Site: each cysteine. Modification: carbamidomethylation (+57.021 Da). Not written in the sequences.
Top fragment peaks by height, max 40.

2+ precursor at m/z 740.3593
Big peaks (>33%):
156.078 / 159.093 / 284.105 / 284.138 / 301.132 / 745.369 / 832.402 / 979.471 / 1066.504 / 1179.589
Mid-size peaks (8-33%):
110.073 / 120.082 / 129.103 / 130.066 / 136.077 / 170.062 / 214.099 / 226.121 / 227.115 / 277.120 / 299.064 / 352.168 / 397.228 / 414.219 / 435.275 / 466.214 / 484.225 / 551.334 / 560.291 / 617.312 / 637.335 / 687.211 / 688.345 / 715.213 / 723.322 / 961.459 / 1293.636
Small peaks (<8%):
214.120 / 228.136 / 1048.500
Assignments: 110.073: imm H | 120.082: imm F | 136.077: imm Y | 156.078: y1 | 159.093: imm W | 227.115: y2 | 228.136: internal NL | 284.105: b2-NH3 | 284.138: y3 | 301.132: b2 | 414.219: b3 | 484.225: b4-NH3 | 560.291: y5 | 617.312: y6 | 688.345: y7 | 745.369: y8 | 832.402: y9 | 961.459: y10-H2O | 979.471: y10 | 1048.500: y11-H2O | 1066.504: y11 | 1179.589: y12 | 1293.636: y13
Top candidate: WNLSFSGAGYLGAH (near certain)
Modified residues: none; Formula: C69H94N18O19; Precursor error: +6.6 ppm; Cleavages seen: 12 of 13; Organism: Homo sapiens; Observed mass: 1478.704 Da; Residues whose order the peaks leave open: Y10-L11

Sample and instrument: The origin of the sample is Homo sapiens. Fragmentation by HCD.